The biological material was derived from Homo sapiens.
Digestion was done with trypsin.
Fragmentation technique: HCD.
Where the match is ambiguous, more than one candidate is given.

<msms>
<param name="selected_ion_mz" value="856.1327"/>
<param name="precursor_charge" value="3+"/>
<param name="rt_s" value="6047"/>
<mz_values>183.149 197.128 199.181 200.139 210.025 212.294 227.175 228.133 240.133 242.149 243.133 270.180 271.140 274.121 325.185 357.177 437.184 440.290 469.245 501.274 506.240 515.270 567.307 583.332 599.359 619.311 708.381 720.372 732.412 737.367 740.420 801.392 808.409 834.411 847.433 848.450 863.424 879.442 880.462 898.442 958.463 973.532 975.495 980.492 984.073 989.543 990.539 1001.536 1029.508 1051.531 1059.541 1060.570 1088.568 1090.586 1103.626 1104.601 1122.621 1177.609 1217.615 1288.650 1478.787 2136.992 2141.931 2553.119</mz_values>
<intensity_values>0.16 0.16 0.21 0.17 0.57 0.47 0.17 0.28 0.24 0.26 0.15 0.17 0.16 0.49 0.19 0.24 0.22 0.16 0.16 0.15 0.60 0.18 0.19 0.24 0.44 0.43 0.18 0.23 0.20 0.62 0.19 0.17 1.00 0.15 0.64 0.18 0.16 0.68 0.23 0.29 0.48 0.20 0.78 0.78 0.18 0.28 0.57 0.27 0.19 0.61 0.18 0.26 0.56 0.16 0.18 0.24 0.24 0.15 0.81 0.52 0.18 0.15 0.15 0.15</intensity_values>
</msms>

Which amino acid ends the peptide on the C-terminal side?
The residue is lysine (K).

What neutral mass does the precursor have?
2565.376 Da = 3 × (m/z − 1.00728).

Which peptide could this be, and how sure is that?
- TKQIQPLELNLAELQDLLC[+57.0215]QAK - very strong

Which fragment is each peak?
mz,ion
506.240,y4
619.311,y5
732.412,y6
847.433,y7
975.495,y8
1088.568,y9
1217.615,y10
1288.650,y11
879.442,y15^2
599.359,b5
583.332,b10^2
200.139,y2-H2O
958.463,y8-NH3
357.177,int(ELN)

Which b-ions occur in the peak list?
b5 and b10.

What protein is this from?
Microtubule-actin cross-linking factor 1, isoforms 1/2/3/4/5 (MACF1, Q9UPN3), residues 3389 to 3410.

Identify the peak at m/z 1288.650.
The peak at m/z 1288.650 belongs to y11, i.e. the last 11 residues (AELQDLLCQAK), charge 1+.